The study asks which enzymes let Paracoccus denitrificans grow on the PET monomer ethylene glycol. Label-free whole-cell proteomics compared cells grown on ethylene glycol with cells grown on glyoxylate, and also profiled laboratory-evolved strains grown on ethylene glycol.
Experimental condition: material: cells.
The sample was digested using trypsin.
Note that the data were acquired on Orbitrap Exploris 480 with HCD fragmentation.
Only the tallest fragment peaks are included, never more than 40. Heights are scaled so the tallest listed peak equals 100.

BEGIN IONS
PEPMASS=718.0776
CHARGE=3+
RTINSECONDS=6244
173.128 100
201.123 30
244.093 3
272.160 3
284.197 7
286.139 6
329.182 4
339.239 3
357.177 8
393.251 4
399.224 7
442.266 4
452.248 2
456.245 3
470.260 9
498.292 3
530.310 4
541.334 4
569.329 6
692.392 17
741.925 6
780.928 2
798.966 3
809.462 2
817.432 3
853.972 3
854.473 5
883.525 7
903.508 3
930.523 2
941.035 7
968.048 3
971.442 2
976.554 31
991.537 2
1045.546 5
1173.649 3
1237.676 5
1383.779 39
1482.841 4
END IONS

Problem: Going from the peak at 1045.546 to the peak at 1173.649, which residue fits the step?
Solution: Between the peaks lies a gap of 128.103, matching lysine (K), for which the residue mass is 128.095.

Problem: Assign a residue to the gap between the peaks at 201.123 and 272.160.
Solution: The distance between the peaks is 71.037, which fits the residue mass of alanine (A), 71.037.

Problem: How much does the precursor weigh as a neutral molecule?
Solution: 2151.211 Da, i.e. (m/z − 1.00728) × 3.

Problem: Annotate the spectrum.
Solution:
393.251 → y3
530.310 → y4
817.432 → y6
930.523 → y7
1045.546 → y8
1173.649 → y9
1383.779 → y11
692.392 → y11²⁺
1482.841 → y12
741.925 → y12²⁺
883.525 → y15²⁺
941.035 → y16²⁺
976.554 → y17²⁺
201.123 → b2
272.160 → b3
968.048 → y17-NH3²⁺
173.128 → a2
244.093 → int ADG
284.197 → int GLL
286.139 → int VAD
339.239 → int PLK
357.177 → int ADGL
399.224 → int DGLL

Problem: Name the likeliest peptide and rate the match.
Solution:
#1 TVADGLLVPLKDLTWHFVK, confident

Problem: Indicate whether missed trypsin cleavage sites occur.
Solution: Yes: after K11 (1 in all).

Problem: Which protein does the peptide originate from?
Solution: beta-hydroxyaspartate dehydratase (bhcB, A1B8Z2), residues 228 to 246.